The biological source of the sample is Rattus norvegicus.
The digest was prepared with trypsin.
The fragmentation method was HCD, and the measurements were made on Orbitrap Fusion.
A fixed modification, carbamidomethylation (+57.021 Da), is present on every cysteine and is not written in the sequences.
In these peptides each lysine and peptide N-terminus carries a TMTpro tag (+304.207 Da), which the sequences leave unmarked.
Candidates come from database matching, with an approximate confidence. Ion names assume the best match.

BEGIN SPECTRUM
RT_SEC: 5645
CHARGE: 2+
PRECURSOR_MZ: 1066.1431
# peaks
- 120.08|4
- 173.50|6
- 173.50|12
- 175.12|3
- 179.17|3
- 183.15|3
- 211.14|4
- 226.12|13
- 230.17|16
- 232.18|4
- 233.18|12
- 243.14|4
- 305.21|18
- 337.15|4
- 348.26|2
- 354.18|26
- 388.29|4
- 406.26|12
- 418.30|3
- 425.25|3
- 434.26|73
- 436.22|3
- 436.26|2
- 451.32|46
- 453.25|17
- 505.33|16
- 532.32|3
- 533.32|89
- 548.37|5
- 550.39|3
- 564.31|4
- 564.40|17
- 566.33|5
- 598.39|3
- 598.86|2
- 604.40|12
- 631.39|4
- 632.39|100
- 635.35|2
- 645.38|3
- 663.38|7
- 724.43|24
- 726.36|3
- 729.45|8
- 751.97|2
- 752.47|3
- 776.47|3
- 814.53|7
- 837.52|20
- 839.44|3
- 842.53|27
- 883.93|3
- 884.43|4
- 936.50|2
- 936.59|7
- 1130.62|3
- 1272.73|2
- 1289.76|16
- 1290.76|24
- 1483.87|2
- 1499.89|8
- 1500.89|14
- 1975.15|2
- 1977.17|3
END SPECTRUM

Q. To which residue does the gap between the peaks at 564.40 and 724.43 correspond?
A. The spacing comes out at 160.03. That corresponds to cysteine (C) with carbamidomethylation, residue mass 160.03.

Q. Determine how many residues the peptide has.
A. Number of residues: 13.

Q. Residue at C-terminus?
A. It is lysine (K).

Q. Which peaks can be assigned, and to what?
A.
internal-PL-CO 183.15
internal-PL 211.14
internal-PQ 226.12
intact tag 305.21
internal-PQQ 354.18
a1 406.26
b1 434.26
internal-PLPQ 436.26
y1 451.32
internal-PQQV 453.25
a2 505.33
b2 533.32
internal-PLPQQ 564.31
y2 564.40
internal-PQQVL 566.33
a3 604.40
b3 632.39
y8++ 645.38
internal-PLPQQV 663.38
y3 724.43
internal-PQQVLC 726.36
b4 729.45
a5 814.53
y4 837.52
b5 842.53
y5 936.59
y8-NH3 1272.73
y8 1289.76
y8 isotope 1290.76
y10 1499.89
y10 isotope 1500.89

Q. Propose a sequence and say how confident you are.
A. EVVPLPQQVLCLK [high]

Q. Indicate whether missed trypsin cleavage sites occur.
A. Zero missed sites.